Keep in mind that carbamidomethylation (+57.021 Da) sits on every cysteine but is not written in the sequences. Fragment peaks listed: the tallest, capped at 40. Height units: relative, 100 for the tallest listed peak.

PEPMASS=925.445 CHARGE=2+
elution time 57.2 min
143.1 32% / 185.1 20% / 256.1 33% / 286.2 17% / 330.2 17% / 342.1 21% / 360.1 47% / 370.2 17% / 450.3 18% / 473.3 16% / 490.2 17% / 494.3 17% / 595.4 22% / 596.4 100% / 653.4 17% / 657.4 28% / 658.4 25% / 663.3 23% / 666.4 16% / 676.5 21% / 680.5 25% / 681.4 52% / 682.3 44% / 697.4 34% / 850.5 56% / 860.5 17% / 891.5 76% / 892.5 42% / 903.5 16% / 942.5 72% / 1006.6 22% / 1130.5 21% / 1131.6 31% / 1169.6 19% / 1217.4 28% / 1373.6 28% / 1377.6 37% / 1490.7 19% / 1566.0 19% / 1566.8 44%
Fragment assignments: y3 at 370.2 | y5 at 596.4 | y6 at 697.4 | y10 at 1169.6 | y12 at 1373.6 | b3 at 330.2 | b6 at 681.4 | y6-NH3 at 680.5 | b6-H2O at 663.3 | a6 at 653.4
Top hit: LTDFGFCAQITPEQSK[Label:13C(6)15N(2)]
Chance of being right: 90%
Chemical formula: C75[13C]6H124N18[15N]2O27S | Matched intensity: 27% | Order taken from the database: L1-D3, G5-F6, C7-I10, P12-E13, Q14-K16

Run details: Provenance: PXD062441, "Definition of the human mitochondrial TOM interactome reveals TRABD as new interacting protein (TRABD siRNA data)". Derived from Homo sapiens. Protease: trypsin. The measurements used Orbitrap Ascend as the mass spectrometer and HCD for fragmentation. MS2 resolution: low (0.5 m/z tolerance).